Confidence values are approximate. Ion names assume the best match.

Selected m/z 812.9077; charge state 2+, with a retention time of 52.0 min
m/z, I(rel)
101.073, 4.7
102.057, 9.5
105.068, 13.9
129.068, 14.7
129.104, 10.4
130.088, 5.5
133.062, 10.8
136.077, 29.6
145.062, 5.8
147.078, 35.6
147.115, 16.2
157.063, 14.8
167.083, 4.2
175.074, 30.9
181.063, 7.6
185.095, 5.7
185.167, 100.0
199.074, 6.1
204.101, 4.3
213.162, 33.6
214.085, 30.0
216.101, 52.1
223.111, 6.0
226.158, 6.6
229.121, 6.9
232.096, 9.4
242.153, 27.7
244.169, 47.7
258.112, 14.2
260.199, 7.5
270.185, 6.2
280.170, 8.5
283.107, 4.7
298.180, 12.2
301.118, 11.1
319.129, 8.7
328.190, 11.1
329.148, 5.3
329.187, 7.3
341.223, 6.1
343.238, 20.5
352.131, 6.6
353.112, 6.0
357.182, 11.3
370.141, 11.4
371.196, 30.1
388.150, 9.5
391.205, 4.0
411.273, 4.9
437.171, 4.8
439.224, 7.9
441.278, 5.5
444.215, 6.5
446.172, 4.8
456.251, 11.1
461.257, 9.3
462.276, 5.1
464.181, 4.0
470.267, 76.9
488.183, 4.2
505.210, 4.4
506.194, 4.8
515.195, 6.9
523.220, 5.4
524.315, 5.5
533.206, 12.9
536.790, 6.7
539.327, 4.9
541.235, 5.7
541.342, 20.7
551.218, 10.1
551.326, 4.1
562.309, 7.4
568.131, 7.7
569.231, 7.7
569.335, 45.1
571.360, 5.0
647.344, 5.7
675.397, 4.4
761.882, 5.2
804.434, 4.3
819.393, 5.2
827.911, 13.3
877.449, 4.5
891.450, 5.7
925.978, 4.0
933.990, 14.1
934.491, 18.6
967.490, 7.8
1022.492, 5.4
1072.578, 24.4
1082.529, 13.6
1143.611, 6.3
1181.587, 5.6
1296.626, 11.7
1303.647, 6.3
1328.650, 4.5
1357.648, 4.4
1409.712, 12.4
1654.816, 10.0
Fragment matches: 147.12 = y1 | 461.26 = y3 | 562.31 = y4 | 675.40 = y5 | 804.43 = y6 | 1082.53 = y8 | 1296.63 = y10 | 1409.71 = y11 | 216.10 = b2 | 329.19 = b3 | 444.22 = b4 | 129.10 = y1-H2O | 130.09 = y1-NH3 | 199.07 = b2-NH3 | 101.07 = immonium Q | 102.06 = immonium E | 136.08 = immonium Y
Match: SQLDVDYELTWQK, probability 99%
PTMs: none
Error: +14.0 ppm
Intensity explained: 17%
Backbone bonds with an ion: 9 of 12
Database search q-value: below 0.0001
Stretches of unproven order: S1-Q2, D6-Y7, W11-Q12

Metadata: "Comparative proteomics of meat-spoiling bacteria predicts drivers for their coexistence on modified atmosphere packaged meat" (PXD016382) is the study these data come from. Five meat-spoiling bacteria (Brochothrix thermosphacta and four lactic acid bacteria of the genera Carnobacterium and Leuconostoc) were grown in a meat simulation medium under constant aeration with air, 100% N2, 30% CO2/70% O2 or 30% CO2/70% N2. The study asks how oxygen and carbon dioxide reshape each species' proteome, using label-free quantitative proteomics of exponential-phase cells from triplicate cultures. Conditions of this sample: material: bacterial cells; medium: meat simulation medium; time: exponential growth phase. For digestion, trypsin was used. Acquisition details: instrument Q Exactive HF-X, fragmentation HCD.